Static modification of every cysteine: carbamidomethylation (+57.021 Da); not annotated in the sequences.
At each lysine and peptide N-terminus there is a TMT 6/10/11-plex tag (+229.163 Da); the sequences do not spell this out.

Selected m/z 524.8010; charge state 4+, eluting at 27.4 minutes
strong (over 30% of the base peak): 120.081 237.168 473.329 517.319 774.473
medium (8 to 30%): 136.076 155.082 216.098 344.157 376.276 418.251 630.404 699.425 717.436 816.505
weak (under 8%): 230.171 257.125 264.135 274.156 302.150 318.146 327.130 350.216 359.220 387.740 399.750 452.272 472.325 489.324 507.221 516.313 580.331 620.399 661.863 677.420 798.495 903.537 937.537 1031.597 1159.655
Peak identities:
mz,ion
376.276,y1
473.329,y2
237.168,y2++
620.399,y3
677.420,y4
774.473,y5
387.740,y5++
937.537,y6
418.251,b2
517.319,b3
630.404,b4
717.436,b5
816.505,b6
903.537,b7
1031.597,b8
1159.655,b9
699.425,b5-H2O
798.495,b6-H2O
489.324,a3
155.082,internal-PG
216.098,internal-SQ
257.125,internal-QQ
302.150,internal-PGF
318.146,internal-YPG
344.157,internal-SQQ
507.221,internal-SQQY
120.081,F immonium
136.076,Y immonium
230.171,tag ion
Best match: TSVISVSQQYPGFPK
Confidence: 99%
Error: +1.4 ppm; Intensity explained: 90%; Bond coverage: 13 of 14; Source protein: FAS1 domain-containing protein (CHLRE_09g394200v5, A0A2K3DDA0); Residues: 1000-1014; Precursor neutral mass: 2095.175 Da; Residues whose order the peaks leave open: T1-S2

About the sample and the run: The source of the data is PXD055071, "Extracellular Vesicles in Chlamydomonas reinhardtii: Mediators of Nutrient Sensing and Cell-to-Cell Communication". Sample: Chlamydomonas reinhardtii. The sample: material: extracellular vesicles from culture medium. Protease used: trypsin. Fragmentation was carried out by HCD, with Orbitrap Fusion as the instrument.